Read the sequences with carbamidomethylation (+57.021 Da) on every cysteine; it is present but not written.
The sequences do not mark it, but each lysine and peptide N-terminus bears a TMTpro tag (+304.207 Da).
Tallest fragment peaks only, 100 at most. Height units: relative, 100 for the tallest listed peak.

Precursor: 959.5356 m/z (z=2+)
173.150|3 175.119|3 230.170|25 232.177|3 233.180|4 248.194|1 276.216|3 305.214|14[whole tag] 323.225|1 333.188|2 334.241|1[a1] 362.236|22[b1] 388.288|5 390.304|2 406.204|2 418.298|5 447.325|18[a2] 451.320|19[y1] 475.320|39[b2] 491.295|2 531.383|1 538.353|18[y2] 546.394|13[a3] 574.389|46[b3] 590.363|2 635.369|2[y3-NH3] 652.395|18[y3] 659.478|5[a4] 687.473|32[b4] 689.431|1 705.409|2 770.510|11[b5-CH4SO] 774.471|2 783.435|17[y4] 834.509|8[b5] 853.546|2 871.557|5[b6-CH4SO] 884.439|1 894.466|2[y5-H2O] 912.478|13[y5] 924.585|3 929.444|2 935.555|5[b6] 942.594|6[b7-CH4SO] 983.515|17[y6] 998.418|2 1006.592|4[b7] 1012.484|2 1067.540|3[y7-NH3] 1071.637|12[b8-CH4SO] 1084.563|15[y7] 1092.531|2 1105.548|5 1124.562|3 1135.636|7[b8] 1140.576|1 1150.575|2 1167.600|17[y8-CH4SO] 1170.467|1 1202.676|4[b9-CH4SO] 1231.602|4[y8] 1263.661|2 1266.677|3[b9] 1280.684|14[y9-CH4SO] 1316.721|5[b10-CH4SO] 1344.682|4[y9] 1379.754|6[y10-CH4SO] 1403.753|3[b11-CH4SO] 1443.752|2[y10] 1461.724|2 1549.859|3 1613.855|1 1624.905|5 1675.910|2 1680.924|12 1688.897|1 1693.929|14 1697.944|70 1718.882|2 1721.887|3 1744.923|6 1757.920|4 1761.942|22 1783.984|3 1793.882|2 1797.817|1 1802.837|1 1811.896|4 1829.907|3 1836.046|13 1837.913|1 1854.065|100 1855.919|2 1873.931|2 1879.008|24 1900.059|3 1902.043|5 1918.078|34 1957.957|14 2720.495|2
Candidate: GIVLM[+15.9949]TAEMNSK 0.99
Modifications: oxidation on M5; Chemical formula: C70[13C]14H146N16[15N]4O25S2; Bonds covered: 11 of 11; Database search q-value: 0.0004; Protein: ATP synthase mitochondrial F1 complex assembly factor 1 (ATPAF1, A0A9F2R4A2); Protein positions: 295-306; Precursor neutral mass: 1917.057 Da

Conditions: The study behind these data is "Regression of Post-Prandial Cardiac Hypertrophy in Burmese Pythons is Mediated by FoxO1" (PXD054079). The sample originates from Python bivittatus. The sample: material: heart ventricle tissue; mixed: pooled feeding timepoints (TMT multiplex). Enzyme used for proteolysis: trypsin. The instrument was Q Exactive HF-X. The software merged each recognised isotope cluster into one peak at charge 1.